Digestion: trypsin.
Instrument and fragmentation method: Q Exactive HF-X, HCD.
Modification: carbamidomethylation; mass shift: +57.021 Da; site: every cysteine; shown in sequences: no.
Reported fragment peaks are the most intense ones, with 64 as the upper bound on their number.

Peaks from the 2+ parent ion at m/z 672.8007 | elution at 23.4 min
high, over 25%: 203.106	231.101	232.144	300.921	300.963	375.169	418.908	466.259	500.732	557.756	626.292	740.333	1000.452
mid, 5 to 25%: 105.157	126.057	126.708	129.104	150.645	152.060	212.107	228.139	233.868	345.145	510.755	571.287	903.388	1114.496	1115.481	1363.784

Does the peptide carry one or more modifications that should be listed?
No, there is none to report.

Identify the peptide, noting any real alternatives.
TENPYNCPHGR (confidence 99%)

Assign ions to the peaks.
203.106 a_2+
212.107 int. NP
231.101 b_2+
232.144 y_2+
345.145 b_3+
375.169 int. NPY
466.259 y_4+
500.732 y_8++
557.756 y_9++
626.292 y_5+
740.333 y_6+
1000.452 y_8+
1114.496 y_9+

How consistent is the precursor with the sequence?
+14.2 ppm, based on a calculated m/z of 672.7911.

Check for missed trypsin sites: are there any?
No site was missed.

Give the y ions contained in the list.
y2, y4, y5, y6, y8 and y9.

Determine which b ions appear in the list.
b2 and b3.